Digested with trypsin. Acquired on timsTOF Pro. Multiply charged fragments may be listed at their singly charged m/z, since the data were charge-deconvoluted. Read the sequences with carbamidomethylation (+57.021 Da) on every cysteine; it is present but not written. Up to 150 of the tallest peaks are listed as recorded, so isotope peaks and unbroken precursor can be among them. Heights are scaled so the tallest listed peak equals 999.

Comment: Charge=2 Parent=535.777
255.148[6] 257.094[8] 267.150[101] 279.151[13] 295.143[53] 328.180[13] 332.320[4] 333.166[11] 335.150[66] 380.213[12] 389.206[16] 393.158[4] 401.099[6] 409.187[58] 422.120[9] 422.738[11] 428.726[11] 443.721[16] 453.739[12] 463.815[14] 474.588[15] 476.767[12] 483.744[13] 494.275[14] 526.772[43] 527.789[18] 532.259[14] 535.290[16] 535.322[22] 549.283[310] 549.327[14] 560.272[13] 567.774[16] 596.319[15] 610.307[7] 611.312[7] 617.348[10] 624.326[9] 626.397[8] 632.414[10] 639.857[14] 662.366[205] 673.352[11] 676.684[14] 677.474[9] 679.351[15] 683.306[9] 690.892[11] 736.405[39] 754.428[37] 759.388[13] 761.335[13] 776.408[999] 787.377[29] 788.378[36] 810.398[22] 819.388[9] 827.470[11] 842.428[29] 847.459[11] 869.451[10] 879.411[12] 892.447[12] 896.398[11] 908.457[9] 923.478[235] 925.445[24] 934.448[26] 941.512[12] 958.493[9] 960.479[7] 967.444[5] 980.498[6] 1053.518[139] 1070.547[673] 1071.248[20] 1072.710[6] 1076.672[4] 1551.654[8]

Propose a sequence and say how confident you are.
FFNIK(hib)CR [fairly high]

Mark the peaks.
a2 (267.150) | b2 (295.143) | y2 (335.150) | b3 (409.187) | parent-H2O^2 (526.772) | y3-NH3 (532.259) | y3 (549.283) | y4 (662.366) | b5 (736.405) | y5-NH3 (759.388) | y5 (776.408) | b6-NH3 (879.411) | y6 (923.478) | parent (1070.547)

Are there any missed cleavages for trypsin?
No site was missed.